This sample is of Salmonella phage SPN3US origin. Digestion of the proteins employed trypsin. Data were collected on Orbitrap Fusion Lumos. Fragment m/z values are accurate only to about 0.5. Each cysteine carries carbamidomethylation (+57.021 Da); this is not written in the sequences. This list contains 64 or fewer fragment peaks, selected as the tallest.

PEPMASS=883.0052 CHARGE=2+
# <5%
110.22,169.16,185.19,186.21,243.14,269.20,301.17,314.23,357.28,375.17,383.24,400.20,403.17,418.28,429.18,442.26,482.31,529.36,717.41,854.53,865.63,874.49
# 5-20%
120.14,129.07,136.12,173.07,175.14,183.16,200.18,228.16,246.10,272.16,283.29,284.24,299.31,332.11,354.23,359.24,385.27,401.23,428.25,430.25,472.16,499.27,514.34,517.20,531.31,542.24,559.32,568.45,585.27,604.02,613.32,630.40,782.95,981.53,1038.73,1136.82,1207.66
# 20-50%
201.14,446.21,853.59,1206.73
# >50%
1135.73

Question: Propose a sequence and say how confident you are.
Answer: AEMNIAPGKPLELLLR
Confidence in the match: very high
Other possibilities: n/a

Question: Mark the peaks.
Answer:
a2: 173.07
y1: 175.14
b2-H2O: 183.16
b2: 201.14
b3-H2O: 314.23
b3: 332.11
y3-H2O: 383.24
y3: 401.23
a4: 418.28
b4-H2O: 428.25
b4: 446.21
y4: 514.34
a5: 531.31
b5-NH3: 542.24
b5: 559.32
y10++: 568.45
y11++: 604.02
b6-NH3: 613.32
b6: 630.40
y7: 853.59
y7 13C: 854.53
y9: 1038.73
y10: 1135.73
y10 13C: 1136.82
y11: 1206.73
y11 13C: 1207.66

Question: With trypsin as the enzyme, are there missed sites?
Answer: Count: 0.

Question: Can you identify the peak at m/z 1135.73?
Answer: m/z 1135.73 is assigned as y10, that is, the last 10 residues (PGKPLELLLR), charge 1+.

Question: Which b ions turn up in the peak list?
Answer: b2, b3, b4, b5 and b6.

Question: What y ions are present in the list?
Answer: y1, y3, y4, y7, y9, y10 and y11.